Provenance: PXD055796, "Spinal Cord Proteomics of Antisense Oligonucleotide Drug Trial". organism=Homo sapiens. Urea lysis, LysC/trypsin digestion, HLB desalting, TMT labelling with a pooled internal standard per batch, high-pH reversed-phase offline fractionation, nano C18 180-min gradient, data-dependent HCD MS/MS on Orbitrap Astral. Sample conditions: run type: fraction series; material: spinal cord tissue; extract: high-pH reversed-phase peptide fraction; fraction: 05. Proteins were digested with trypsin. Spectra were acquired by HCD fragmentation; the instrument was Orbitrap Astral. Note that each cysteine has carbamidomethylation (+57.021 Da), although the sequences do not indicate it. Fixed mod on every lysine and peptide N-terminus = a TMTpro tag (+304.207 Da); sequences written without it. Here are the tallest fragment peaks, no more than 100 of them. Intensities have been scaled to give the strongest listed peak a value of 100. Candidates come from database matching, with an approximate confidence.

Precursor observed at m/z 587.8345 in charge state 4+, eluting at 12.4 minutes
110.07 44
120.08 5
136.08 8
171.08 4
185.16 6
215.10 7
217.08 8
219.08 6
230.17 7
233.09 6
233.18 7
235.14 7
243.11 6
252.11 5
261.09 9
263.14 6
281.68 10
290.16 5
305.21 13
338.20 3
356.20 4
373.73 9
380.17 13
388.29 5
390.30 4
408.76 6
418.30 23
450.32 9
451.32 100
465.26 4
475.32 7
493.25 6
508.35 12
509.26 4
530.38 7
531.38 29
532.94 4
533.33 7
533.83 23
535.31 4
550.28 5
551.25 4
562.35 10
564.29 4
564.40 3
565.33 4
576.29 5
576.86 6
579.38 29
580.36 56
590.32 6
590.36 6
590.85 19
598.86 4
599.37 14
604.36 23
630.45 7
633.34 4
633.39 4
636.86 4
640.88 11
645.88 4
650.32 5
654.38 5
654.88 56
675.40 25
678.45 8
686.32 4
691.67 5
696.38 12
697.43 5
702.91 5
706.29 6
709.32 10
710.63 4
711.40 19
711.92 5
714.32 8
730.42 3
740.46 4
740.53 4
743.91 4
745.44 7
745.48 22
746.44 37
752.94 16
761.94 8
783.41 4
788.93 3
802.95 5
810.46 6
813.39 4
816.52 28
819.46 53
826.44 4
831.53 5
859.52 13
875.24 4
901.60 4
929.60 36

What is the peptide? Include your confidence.
LLVDAIHNQLTDMEK
Assignment confidence: 0.99

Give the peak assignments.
{"y1": 451.32, "y2": 580.36, "y3": 711.40, "b1": 418.30, "b2": 531.38, "b3": 630.45, "b4": 745.48, "b5": 816.52, "b6": 929.60, "b7++": 533.83, "b8++": 590.85, "b9++": 654.88, "b11++": 761.94, "b12++": 819.46, "y2-H2O": 562.35, "y2-H2O++": 281.68, "b9-H2O++": 645.88, "b10-NH3++": 702.91, "b11-H2O++": 752.94, "b12-H2O++": 810.46, "a1": 390.30, "a6": 901.60, "internal VD": 215.10, "internal TD": 217.08, "internal ME-CO": 233.09, "internal NQ": 243.11, "internal HN": 252.11, "internal ME": 261.09, "internal HNQ": 380.17, "internal IHNQ": 493.25, "immonium H": 110.07, "cleaved tag": 305.21}
Probable co-eluting peptide: GLEAALVYVENAHVAGK [z=4] - b2 475.32, y3 579.38, b3 604.36, b4 675.40, y4 678.45, b5 746.44, b6 859.52